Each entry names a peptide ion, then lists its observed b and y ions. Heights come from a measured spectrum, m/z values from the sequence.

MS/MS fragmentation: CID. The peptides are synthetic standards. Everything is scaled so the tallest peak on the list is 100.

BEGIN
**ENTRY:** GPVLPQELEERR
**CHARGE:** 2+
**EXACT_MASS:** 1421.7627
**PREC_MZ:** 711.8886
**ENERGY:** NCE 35
mass/charge	abundance	ion
254.15	15	b3
331.22	24	y2
367.23	6	b4
460.26	19	y3
464.29	1	b5
480.25	1	y7(2+)
528.78	66	y8(2+)
585.32	49	y9(2+)
589.31	3	y4
592.35	2	b6
624.83	2	b11(2+)
634.85	22	y10(2+)
683.38	18	y11(2+)
702.39	100	y5
721.39	4	b7
831.43	3	y6
834.47	3	b8
959.49	3	y7
963.51	12	b9
1056.54	41	y8
1092.56	17	b10
1169.63	6	y9
1248.66	22	b11
END

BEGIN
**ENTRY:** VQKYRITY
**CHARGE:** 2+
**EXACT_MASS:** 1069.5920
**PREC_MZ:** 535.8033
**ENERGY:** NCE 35
mass/charge	abundance	ion
182.08	5	y1
228.13	31	b2
283.13	9	y2
338.20	2	b5(2+)
356.23	3	b3
394.74	3	b6(2+)
396.21	5	y3
422.24	31	y6(2+)
445.27	37	b7(2+)
486.27	17	y7(2+)
519.29	24	b4
552.31	15	y4
675.39	6	b5
715.38	70	y5
788.48	12	b6
843.47	100	y6
889.53	5	b7
971.53	2	y7
END

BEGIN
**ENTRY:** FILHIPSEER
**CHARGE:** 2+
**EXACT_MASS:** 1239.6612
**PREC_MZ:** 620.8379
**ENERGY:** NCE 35
mass/charge	abundance	ion
175.12	5	y1
261.16	23	b2
304.16	67	y2
312.70	2	b5(2+)
361.22	2	b6(2+)
365.69	5	y6(2+)
374.24	39	b3
433.20	4	y3
434.22	51	y7(2+)
469.26	2	b8(2+)
490.76	96	y8(2+)
511.30	82	b4
520.24	10	y4
533.78	4	b9(2+)
547.30	8	y9(2+)
617.29	16	y5
624.39	5	b5
721.44	2	b6
730.37	100	y6
867.43	59	y7
937.51	20	b8
980.52	25	y8
1066.56	10	b9
1093.60	5	y9
END

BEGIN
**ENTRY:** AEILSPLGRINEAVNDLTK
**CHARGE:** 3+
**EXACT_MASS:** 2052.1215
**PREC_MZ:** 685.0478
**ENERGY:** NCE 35
mass/charge	abundance	ion
201.09	4	b2
314.17	17	b3
427.26	10	b4
469.28	4	b9(2+)
514.29	17	b5
525.82	2	b10(2+)
582.84	4	b11(2+)
590.31	5	y5
611.34	1	b6
636.85	3	y11(2+)
647.36	7	b12(2+)
665.36	7	y12(2+)
721.90	2	y13(2+)
724.42	3	b7
732.41	3	b14(2+)
760.42	5	y7
770.43	100	y14(2+)
781.45	1	b8
813.94	100	y15(2+)
870.49	63	y16(2+)
889.46	3	y8
903.49	2	b17(2+)
927.03	40	y17(2+)
954.02	2	b18(2+)
1003.51	3	y9
1050.63	1	b10
END